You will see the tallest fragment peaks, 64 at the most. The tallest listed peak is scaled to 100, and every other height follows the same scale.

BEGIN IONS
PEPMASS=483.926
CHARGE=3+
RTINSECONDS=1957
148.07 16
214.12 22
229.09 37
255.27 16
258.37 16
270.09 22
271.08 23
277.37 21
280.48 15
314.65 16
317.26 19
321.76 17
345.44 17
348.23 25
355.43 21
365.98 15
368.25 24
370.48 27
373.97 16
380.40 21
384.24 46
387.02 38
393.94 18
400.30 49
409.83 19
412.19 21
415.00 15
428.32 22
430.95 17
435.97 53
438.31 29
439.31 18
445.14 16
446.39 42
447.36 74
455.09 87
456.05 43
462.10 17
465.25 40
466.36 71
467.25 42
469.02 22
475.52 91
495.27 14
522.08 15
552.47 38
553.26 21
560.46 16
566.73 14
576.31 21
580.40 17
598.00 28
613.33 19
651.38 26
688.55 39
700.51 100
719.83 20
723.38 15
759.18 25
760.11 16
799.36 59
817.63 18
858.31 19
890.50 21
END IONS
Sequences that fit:
- LLGADYEQLVNSK 0.90
Modifications: none; Molecular formula: C64H104N16O22; Calculated monoisotopic mass: 1448.7511 Da; Share of listed intensity explained: 12%; Bond coverage: 6 of 12; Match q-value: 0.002; Taxon: Akkermansia muciniphila; Precursor neutral mass: 1448.756 Da; Stretches of unproven order: L1-A4, D5-Y6, N11-K13
Peaks accounted for: 317.26 b6++; 348.23 y3; 355.43 b4; 447.36 y4; 560.46 y5; 688.55 y6; 817.63 y7; 890.50 b8

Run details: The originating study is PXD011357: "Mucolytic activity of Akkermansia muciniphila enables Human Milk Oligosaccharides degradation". Species: Akkermansia muciniphila ATCC BAA-835. Sample conditions: strain: Muc T (ATCC BAA-835); material: cells; genotype: wild type; medium: basal medium with 0.5% purified mucin; time: 15 h. For digestion, trypsin was used. How were the spectra acquired? On LTQ Orbitrap, using CID. Fragments were measured at unit resolution, so match them within 0.5 m/z.